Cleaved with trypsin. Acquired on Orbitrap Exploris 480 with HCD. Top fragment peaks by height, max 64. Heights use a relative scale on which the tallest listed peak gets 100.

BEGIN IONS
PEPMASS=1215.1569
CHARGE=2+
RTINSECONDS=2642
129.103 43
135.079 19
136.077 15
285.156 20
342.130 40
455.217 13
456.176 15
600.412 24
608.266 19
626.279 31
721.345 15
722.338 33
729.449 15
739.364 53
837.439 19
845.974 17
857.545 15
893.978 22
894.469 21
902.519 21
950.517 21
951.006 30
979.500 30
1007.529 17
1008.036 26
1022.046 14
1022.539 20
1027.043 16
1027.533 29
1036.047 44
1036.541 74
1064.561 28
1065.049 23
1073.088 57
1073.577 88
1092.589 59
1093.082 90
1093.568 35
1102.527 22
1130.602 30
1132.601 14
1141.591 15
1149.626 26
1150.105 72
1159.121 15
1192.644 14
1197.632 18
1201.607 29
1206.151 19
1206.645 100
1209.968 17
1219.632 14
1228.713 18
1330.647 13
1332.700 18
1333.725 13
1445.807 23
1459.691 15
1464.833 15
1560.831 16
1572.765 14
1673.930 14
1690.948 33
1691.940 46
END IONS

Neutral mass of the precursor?
2428.299 Da; that is (m/z − 1.00728) times 2.

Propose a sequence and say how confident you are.
  GLNPEDLPEHVEELKEKILNL [99%]

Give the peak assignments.
| m/z | ion |
|---|---|
| 285.16 | b3 |
| 342.13 | internal-PED |
| 455.22 | internal-PEDL |
| 456.18 | internal-NPED |
| 600.41 | y5 |
| 608.27 | b6-H2O |
| 626.28 | b6 |
| 721.35 | b7-H2O |
| 722.34 | b7-NH3 |
| 729.45 | y6 |
| 739.36 | b7 |
| 845.97 | y14²⁺ |
| 857.55 | y7 |
| 902.52 | y15²⁺ |
| 951.01 | y16-H2O²⁺ |
| 979.50 | b17²⁺ |
| 1027.04 | b18-H2O²⁺ |
| 1027.53 | b18-NH3²⁺ |
| 1036.05 | b18²⁺ |
| 1036.54 | b18²⁺ iso1 |
| 1064.56 | y18-NH3²⁺ |
| 1073.09 | y18²⁺ |
| 1092.59 | b19²⁺ |
| 1093.08 | b19²⁺ iso1 |
| 1102.53 | b10 |
| 1149.63 | b20²⁺ |
| 1201.61 | b11 |
| 1206.15 | precursor-H2O²⁺ |
| 1206.65 | precursor-NH3²⁺ |
| 1228.71 | y10 |
| 1330.65 | b12 |
| 1459.69 | b13 |
| 1464.83 | y12 |
| 1572.77 | b14 |
| 1673.93 | y14-NH3 |
| 1690.95 | y14 |
| 1691.94 | y14 iso1 |

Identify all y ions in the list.
y5, y6, y7, y10, y12, y14, y15 and y18.

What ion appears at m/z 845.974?
The ion y14²⁺ gives the peak at m/z 845.974; it corresponds to the last 14 residues (PEHVEELKEKILNL), charge 2+.

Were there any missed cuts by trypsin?
missed=2; after K15 and K17.

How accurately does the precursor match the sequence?
We calculate m/z 1215.1498, so the error is +5.9 ppm.